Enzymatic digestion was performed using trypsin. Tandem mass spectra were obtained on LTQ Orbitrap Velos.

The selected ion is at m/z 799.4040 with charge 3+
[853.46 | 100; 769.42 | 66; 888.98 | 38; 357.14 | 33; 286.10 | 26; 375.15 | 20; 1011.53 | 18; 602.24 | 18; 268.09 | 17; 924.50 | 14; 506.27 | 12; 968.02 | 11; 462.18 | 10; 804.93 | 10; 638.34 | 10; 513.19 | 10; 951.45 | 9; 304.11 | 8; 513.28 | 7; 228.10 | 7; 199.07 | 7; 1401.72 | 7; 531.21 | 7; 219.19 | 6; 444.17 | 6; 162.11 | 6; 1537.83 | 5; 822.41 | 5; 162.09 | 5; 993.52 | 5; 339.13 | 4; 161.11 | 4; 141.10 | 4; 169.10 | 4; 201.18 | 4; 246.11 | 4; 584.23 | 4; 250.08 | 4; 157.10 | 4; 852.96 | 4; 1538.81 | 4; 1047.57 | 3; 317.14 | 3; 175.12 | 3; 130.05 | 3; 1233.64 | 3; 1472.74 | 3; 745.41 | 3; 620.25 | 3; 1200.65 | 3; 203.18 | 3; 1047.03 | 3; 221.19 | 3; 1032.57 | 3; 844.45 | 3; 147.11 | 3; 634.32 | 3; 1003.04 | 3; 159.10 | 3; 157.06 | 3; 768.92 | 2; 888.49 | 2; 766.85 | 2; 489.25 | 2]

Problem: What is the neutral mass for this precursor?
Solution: The expression (m/z − 1.00728) × 3 evaluates to 2395.190 Da.

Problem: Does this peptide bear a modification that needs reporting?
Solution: Yes. Mods: acetylation on the N-terminus and an iTRAQ 8-plex tag on K13.

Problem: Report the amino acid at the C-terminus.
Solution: R (arginine).

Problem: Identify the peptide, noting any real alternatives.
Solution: [Acetyl]-SSSASSAAPAPGK[iTRAQ8plex]ESTQPSFR (99%)

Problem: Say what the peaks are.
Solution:
130.05  b1
141.10  int(AP-CO)
169.10  int(AP)
175.12  y1
199.07  b2-H2O
228.10  int(SSA-H2O)
246.11  int(SSA)
286.10  b3-H2O
304.11  b3
317.14  int(STQ)
357.14  b4-H2O
375.15  b4
444.17  b5-H2O
462.18  b5
489.25  y4-NH3
506.27  y4
531.21  b6-H2O
602.24  b7-H2O
620.25  b7
769.42  y11 2+
804.93  y12 2+
822.41  y7
844.45  y13-H2O 2+
853.46  y13 2+
888.98  y14 2+
924.50  y15 2+
951.45  y8
968.02  y16 2+
1011.53  y17 2+
1537.83  y11

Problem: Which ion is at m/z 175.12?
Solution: At m/z 175.12 the ion is y1, which denotes the last residue (R), charge 1+.